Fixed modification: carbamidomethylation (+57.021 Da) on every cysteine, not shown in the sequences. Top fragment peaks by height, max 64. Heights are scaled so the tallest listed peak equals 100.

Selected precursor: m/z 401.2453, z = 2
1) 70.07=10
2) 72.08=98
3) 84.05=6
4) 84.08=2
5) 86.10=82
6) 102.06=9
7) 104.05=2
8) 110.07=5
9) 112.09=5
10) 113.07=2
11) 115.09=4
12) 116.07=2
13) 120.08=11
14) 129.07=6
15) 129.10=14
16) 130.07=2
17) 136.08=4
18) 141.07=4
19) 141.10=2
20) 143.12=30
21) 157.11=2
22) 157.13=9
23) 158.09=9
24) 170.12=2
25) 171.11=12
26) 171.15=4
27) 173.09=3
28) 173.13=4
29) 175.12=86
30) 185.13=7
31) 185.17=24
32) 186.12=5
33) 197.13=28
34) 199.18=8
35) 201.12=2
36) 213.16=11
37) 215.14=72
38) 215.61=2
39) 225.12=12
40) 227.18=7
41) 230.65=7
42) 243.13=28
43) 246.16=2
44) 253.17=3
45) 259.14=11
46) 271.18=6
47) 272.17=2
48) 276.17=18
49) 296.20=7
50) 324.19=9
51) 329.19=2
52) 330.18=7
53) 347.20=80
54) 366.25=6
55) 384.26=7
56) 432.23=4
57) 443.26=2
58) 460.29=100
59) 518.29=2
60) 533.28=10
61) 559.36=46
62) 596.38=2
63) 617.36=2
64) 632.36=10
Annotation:
175.12,y1 +R
276.17,y2 +T
347.20,y3 +A
460.29,y4 +L
230.65,y4^2+
559.36,y5 +V
243.13,b2 +EL
157.11,y1-H2O
158.09,y1-NH3
259.14,y2-NH3
329.19,y3-H2O
330.18,y3-NH3
443.26,y4-NH3
271.18,y5-H2O^2+
225.12,b2-H2O
324.19,b3-H2O
102.06,a1
215.14,a2
157.13,int(LA-CO)
173.09,int(AT)
185.13,int(LA)
185.17,int(LV-CO)
213.16,int(LV)
72.08,V immonium
84.05,E-H2O immonium
86.10,L/I immonium
112.09,R-NH3 immonium
Top hit: ELVLATR
Conf.: secure
PTMs: none
Formula: C35H64N10O11
Calculated mass: 800.4756 Da
Error: +0.6 ppm
Explained intensity: 77%
Backbone bonds with an ion: 5 of 6
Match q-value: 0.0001
Taxon: Frankia alni
Order not shown by the fragments: E1-L2

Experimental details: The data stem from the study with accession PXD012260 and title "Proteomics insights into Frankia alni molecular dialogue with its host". Taxonomy: Frankia alni ACN14a. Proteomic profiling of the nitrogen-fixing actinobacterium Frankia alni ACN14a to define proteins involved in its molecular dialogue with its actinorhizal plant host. Experimental condition: strain: ACN14a. The enzyme used for digestion was trypsin. Acquired on Q Exactive.